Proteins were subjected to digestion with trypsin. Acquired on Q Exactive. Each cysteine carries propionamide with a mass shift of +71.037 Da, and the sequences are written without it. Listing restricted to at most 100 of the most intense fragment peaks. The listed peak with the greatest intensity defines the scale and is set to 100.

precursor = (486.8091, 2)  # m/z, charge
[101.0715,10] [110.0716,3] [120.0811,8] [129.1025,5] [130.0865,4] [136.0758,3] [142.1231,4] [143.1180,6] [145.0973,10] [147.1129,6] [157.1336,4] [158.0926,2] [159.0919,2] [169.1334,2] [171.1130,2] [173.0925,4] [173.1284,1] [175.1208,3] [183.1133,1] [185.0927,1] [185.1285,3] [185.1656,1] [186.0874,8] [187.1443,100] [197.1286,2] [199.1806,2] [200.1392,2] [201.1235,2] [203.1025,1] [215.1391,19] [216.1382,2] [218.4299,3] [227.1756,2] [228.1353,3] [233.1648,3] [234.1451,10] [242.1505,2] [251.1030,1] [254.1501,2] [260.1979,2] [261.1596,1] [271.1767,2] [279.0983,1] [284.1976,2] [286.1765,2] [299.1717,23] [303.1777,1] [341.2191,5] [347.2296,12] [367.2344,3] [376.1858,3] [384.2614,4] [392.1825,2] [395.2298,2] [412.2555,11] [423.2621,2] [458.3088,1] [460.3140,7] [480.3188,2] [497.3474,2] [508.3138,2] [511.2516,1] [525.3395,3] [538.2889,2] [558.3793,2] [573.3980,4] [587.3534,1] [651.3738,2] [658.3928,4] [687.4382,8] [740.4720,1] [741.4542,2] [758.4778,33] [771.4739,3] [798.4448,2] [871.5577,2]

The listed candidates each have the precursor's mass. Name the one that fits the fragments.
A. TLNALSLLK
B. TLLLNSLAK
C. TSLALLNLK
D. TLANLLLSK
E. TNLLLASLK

D, peptide TLANLLLSK. In terms of matched b and y ions, the counts are 7 for A, 4 for B, 3 for C, 10 for D and 4 for E.

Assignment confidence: 0.99
Peak identities: {"y1 +K": 147.1129, "y2 +S": 234.1451, "y3 +L": 347.2296, "y4 +L": 460.3140, "y5 +L": 573.3980, "y6 +N": 687.4382, "y7 +A": 758.4778, "y8 +L": 871.5577, "b2 +TL": 215.1391, "b3 +A": 286.1765, "y1-H2O": 129.1025, "y1-NH3": 130.0865, "y7-H2O": 740.4720, "y7-NH3": 741.4542, "b2-H2O": 197.1286, "a2": 187.1443, "internal LA-CO": 157.1336, "internal AN-CO": 158.0926, "internal LS-CO": 173.1284, "internal LS-H2O": 183.1133, "internal LA": 185.1285, "internal AN": 186.0874, "internal LL-CO": 199.1806, "internal NL-CO": 200.1392, "internal LS": 201.1235, "internal LL": 227.1756, "internal NL": 228.1353, "internal LAN": 299.1717, "internal NLL": 341.2191, "internal LANL": 412.2555}
Probable second peptide in the scan: TAFIDYLK/2 at m/z 485.77, with b2 173.0925, y2 260.1979, y3 423.2621, y4 538.2889, y5 651.3738, y6 798.4448